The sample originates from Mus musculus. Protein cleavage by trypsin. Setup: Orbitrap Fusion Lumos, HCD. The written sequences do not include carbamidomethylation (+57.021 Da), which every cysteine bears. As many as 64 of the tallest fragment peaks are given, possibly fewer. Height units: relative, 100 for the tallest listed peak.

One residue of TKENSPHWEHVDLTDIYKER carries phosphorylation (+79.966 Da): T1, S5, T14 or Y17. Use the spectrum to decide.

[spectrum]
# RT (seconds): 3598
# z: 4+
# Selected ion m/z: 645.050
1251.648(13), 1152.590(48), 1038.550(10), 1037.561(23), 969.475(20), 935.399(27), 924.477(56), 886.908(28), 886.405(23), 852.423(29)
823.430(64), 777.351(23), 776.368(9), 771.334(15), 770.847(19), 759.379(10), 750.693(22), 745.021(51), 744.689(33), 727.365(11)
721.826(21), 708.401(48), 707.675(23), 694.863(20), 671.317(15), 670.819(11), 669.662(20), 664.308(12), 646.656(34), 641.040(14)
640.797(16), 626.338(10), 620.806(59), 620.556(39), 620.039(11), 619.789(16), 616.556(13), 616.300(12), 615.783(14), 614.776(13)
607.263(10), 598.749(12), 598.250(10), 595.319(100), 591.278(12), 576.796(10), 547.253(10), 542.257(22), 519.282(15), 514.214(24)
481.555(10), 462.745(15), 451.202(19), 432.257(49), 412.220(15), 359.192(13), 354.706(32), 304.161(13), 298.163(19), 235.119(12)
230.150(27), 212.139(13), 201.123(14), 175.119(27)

S5, not T1, is consistent with b2 at 230.150 and b3 at 359.192. S5, not T14, is consistent with y15^3+ at 646.656, y7 at 924.477 and y9 at 1152.590. Take y4 at 595.319, y6 at 823.430 and y7 at 924.477: this evidence fits S5 and not Y17. The modification is on S5: TKENS[+79.9663]PHWEHVDLTDIYKER.

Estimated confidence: highly likely, 95%
Assignments:
  175.119 y1
  304.161 y2
  432.257 y3
  595.319 y4
  298.163 y4^2+
  708.401 y5
  354.706 y5^2+
  823.430 y6
  412.220 y6^2+
  924.477 y7
  462.745 y7^2+
  1037.561 y8
  519.282 y8^2+
  1152.590 y9
  576.796 y9^2+
  1251.648 y10
  626.338 y10^2+
  694.863 y11^2+
  759.379 y12^2+
  852.423 y13^2+
  969.475 y15^2+
  646.656 y15^3+
  619.789 y19^4+
  230.150 b2
  359.192 b3
  514.214 b12^3+
  935.399 b15^2+
  212.139 b2-H2O
  542.257 b5-H3PO4
  776.368 b7-H3PO4
  614.776 b10-H3PO4^2+
  664.308 b11-H3PO4^2+
  721.826 b12-H3PO4^2+
  886.405 b15-H3PO4^2+
  620.556 parent-H3PO4^4+
  640.797 parent-NH3^4+
  235.119 internal PH
  620.039 y19^4+ iso1
  620.806 parent-H3PO4^4+ iso1
  886.908 b15-H3PO4^2+ iso1